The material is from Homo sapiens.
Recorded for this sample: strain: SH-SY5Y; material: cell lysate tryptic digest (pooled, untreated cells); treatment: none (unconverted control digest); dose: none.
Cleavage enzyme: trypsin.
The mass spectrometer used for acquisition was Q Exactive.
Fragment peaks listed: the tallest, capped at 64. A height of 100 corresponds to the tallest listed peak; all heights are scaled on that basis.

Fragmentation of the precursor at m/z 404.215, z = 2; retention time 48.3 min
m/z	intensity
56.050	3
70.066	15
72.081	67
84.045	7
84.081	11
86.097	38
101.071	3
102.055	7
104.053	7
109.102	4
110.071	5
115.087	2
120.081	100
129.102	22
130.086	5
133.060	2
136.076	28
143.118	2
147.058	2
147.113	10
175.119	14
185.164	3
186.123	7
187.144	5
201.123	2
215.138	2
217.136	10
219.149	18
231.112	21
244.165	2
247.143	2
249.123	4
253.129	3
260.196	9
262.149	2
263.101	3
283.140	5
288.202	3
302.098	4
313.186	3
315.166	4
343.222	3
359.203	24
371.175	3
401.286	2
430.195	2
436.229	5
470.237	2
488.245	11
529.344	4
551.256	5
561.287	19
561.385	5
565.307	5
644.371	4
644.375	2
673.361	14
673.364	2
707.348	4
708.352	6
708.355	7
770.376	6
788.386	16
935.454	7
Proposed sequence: VFGN[Deamidated]EIK
ID confidence: 45%
Neutral mass: 806.415 Da
Peak identities: imm. F at 120.081, imm. V at 72.081, imm. L/I at 86.097, y1-H2O at 129.102, y5 at 561.287, a2 at 219.149, imm. K-NH3 at 84.081, y1 at 147.113, y2 at 260.196, imm. E-H2O at 84.045, imm. E at 102.055, y6 at 708.355, y1-NH3 at 130.086, internal-GN[Deamidated]E at 302.098, b2 at 247.143